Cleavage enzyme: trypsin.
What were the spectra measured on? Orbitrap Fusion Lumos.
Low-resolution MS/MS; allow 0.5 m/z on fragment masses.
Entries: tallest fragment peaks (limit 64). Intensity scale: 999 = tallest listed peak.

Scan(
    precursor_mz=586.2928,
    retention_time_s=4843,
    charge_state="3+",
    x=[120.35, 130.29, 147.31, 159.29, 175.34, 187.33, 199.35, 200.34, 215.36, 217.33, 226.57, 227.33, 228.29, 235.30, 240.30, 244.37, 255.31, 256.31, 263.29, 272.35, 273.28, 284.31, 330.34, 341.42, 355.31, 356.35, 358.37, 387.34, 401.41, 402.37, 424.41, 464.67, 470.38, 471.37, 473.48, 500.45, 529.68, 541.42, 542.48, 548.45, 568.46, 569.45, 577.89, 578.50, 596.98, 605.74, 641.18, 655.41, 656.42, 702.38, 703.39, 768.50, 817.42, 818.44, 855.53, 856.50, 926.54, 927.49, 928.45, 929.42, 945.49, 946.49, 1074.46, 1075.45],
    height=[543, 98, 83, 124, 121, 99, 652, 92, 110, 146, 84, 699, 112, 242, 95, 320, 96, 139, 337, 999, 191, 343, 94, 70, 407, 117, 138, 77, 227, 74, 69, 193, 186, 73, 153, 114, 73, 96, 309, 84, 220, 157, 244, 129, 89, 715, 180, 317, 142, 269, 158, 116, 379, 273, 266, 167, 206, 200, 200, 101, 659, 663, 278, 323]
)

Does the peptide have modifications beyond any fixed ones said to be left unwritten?
No, none.

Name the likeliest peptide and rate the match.
FDVDAPWASLSANVHK [99%]

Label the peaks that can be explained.
- y1, 147.31
- y2, 284.31
- y5, 568.46
- y6, 655.41
- y7, 768.50
- y8, 855.53
- y9, 926.54
- y11²⁺, 605.74
- y12²⁺, 641.18
- b2, 263.29
- immonium F, 120.35
- immonium W, 159.29
- y6 13C, 656.42
- y8 13C, 856.50